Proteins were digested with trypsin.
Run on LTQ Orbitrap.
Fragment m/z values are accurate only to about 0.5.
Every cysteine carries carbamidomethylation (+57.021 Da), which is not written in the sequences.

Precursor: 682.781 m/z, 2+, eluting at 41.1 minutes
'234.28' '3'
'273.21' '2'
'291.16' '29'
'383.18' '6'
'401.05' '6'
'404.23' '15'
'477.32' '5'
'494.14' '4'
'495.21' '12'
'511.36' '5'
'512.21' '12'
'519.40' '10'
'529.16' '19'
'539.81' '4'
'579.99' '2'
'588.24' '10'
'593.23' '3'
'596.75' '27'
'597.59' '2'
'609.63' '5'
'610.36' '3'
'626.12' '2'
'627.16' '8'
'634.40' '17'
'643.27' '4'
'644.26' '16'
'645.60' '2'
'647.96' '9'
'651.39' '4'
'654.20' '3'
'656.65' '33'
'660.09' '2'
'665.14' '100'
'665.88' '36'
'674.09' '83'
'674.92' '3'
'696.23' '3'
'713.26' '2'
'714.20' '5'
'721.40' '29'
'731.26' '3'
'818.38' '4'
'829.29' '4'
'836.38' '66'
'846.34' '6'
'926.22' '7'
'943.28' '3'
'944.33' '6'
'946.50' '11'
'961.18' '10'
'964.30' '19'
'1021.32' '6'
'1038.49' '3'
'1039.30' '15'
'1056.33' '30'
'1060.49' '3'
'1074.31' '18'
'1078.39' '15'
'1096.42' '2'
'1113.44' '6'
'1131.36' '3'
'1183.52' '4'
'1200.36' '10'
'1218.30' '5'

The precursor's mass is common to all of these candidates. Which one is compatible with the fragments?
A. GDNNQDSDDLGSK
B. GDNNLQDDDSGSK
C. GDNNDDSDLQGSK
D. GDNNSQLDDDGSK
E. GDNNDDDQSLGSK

A

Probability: 99%
Ions assigned: 234.28 -> y2+; 273.21 -> y3-H2O+; 291.16 -> y3+; 383.18 -> b4-H2O+; 401.05 -> b4+; 404.23 -> y4+; 511.36 -> b5-H2O+; 512.21 -> b5-NH3+; 519.40 -> y5+; 529.16 -> b5+; 539.81 -> y10++; 596.75 -> y11++; 626.12 -> b6-H2O+; 627.16 -> b6-NH3+; 634.40 -> y6+; 644.26 -> b6+; 674.09 -> p-H2O++; 713.26 -> b7-H2O+; 714.20 -> b7-NH3+; 721.40 -> y7+; 731.26 -> b7+; 829.29 -> b8-NH3+; 836.38 -> y8+; 846.34 -> b8+; 943.28 -> b9-H2O+; 944.33 -> b9-NH3+; 946.50 -> y9-H2O+; 961.18 -> b9+; 964.30 -> y9+; 1056.33 -> b10-H2O+; 1060.49 -> y10-H2O+; 1074.31 -> b10+; 1078.39 -> y10+; 1113.44 -> b11-H2O+; 1131.36 -> b11+; 1200.36 -> b12-H2O+; 1218.30 -> b12+